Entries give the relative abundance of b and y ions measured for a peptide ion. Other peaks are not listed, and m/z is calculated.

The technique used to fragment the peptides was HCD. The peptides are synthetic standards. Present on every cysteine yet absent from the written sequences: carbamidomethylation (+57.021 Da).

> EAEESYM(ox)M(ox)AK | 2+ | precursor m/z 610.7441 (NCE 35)
147.113;0.20 = y1
201.087;0.54 = b2
218.150;0.19 = y2
330.130;0.17 = b3
338.146;0.13 = y5²⁺
365.185;0.43 = y3
381.662;0.12 = y6²⁺
446.183;0.02 = y7²⁺
512.221;0.66 = y4
675.284;0.55 = y5
762.316;1.00 = y6
891.359;0.47 = y7
1020.401;0.19 = y8
1091.438;0.02 = y9

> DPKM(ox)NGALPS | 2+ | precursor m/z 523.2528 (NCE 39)
106.050;0.01 = y1
203.103;1.00 = y2
213.087;0.01 = b2
301.634;0.01 = b5²⁺
316.187;0.02 = y3
330.145;0.03 = b6²⁺
341.182;0.03 = b3
365.663;0.01 = b7²⁺
422.205;0.01 = b8²⁺
488.217;0.01 = b4
602.260;0.01 = b5
659.282;0.02 = b6
730.319;0.05 = b7
843.403;0.02 = b8

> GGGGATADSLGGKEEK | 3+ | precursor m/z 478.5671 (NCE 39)
115.050;0.51 = b2
147.113;0.21 = y1
172.072;0.22 = b3
229.093;0.15 = b4
276.155;0.16 = y2
300.130;0.05 = b5
324.172;0.09 = y6²⁺
380.714;0.07 = y7²⁺
405.198;0.09 = y3
424.230;0.15 = y8²⁺
481.743;0.23 = y9²⁺
517.262;0.25 = y10²⁺
533.293;0.04 = y4
567.786;0.23 = y11²⁺
590.314;0.14 = y5
603.304;0.03 = y12²⁺
631.815;0.03 = y13²⁺
647.336;1.00 = y6
760.420;0.23 = y7
847.452;0.28 = y8
962.479;0.36 = y9
1033.516;0.17 = y10
1134.564;0.03 = y11